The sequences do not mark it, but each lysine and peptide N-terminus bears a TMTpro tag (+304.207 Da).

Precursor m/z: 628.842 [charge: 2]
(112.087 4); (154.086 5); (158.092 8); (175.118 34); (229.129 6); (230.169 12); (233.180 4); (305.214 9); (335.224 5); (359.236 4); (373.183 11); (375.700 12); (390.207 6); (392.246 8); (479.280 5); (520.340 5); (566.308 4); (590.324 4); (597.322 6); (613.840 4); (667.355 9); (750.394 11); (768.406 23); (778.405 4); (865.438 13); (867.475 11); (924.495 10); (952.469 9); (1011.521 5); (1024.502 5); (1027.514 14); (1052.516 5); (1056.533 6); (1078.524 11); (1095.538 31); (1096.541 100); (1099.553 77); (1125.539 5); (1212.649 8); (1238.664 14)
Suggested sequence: SSSTTVGSAR
Probability: 0.99
Modified residues: only the fixed ones; Formula: C44[13C]7H90N14[15N]2O20; Monoisotopic mass: 1255.6693 Da; Explained intensity: 35%; Source protein: Myeloid-associated differentiation marker (Myadm, O35682); Position in protein: 15-24; Observed mass: 1255.669 Da; Order not shown by the fragments: none
Labelled peaks: 175.118 [y1], 390.207 [y4], 590.324 [y6], 778.405 [y8], 865.438 [y9], 392.246 [b1], 479.280 [b2], 566.308 [b3], 667.355 [b4], 768.406 [b5], 867.475 [b6], 924.495 [b7], 1011.521 [b8], 158.092 [y1-NH3], 229.129 [y2-NH3], 373.183 [y4-NH3], 750.394 [b5-H2O], 112.087 [imm. R-NH3], 305.214 [intact tag]

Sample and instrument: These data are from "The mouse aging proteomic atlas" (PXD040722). Sample: Mus musculus. Experimental condition: strain: C57BL/6J; genotype: wild type; mixed in run: ages 6, 15, 24 and 30 months. The protease used was trypsin. The instrument in this experiment was Orbitrap Fusion Lumos.